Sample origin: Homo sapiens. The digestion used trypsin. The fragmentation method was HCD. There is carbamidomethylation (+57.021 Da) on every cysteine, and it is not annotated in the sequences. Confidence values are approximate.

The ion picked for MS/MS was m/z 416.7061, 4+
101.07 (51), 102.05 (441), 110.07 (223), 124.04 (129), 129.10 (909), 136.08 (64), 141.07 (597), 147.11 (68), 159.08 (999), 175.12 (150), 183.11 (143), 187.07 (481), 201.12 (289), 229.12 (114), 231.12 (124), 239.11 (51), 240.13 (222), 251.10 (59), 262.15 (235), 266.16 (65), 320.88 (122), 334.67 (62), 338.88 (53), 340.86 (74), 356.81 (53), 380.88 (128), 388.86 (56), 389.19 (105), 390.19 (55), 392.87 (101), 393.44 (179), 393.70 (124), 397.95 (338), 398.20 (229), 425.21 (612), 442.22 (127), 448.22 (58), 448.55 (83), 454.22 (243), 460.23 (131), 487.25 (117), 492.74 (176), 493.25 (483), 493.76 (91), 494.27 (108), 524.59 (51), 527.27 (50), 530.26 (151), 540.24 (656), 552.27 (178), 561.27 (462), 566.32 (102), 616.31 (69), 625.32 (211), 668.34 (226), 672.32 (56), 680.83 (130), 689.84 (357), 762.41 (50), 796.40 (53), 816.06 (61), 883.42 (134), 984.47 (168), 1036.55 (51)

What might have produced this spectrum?
GEVEKHTSQKDYSR, firm, 99%

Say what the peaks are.
159.08 a2, 540.24 y4, 425.21 y3, 493.25 y12+++, 187.07 b2, 561.27 y9++, 102.05 Imm-E, 689.84 y11++, 201.12 int EV-CO, 262.15 y2, 668.34 y5, 110.07 Imm-H, 625.32 y10++, 552.27 y9-H2O++, 492.74 y8++, 984.47 y8, 175.12 y1, 883.42 y7, 460.23 y11+++, 680.83 y11-H2O++, 442.22 y7++, 229.12 int EV, 616.31 y10-H2O++, 266.16 int KH, 136.08 Imm-Y, 334.67 y5++, 251.10 int YS, 390.19 y6-NH3++, 796.40 y6, 101.07 Imm-Q, 239.11 int HT

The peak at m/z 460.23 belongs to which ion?
The ion at m/z 460.23 is y11+++, corresponding to the last 11 residues (EKHTSQKDYSR), charge 3+.

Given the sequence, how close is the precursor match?
Taking 416.7063 as the calculated m/z, the error equals -0.5 ppm.